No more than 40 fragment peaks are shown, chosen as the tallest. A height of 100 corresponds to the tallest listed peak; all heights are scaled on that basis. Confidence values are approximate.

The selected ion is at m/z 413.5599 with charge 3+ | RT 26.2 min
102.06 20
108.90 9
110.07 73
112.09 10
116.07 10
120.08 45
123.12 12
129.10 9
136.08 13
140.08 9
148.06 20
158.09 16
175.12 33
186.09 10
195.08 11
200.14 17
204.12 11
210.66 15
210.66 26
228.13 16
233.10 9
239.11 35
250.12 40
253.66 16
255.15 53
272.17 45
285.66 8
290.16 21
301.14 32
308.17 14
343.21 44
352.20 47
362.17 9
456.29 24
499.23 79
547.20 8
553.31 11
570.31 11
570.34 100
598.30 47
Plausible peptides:
1. HTIM[Oxidation]VANLAPR (confidence 99%)
Modifications: oxidation on M4
Chemical formula: C53H91N17O15S
Bond coverage: 9 of 10
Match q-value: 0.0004
Protein: Methionine--tRNA ligase (metG, Q8X7E7)
Protein positions: 630-640
Organism: Escherichia coli
Measured neutral mass: 1237.658 Da
Residues the ladder does not order: H1-T2
Interpreted peaks:
- H immonium, 110.07
- R-NH3 immonium, 112.09
- y1-NH3, 158.09
- y1, 175.12
- int. AN, 186.09
- int. NL-CO, 200.14
- int. NL, 228.13
- b2, 239.11
- b4 2+, 250.12
- y2-NH3, 255.15
- y2, 272.17
- y3, 343.21
- b3, 352.20
- int. TIM[Oxidation], 362.17
- y4, 456.29
- b4, 499.23
- y5-NH3, 553.31
- a5, 570.31
- y5, 570.34
- b5, 598.30

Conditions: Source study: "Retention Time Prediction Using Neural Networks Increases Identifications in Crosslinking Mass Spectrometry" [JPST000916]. Species sampled: Escherichia coli. Conditions of this sample: strain: K-12 BW25113; material: cell lysate (soluble high molecular weight proteome); treatment: crosslinked with disuccinimidyl suberate; extract: SEC fractions pooled, SCX and hSAX fractionation; fraction: SCX 18, hSAX 10. Enzyme used for proteolysis: trypsin. Mass spectrometer: Q Exactive.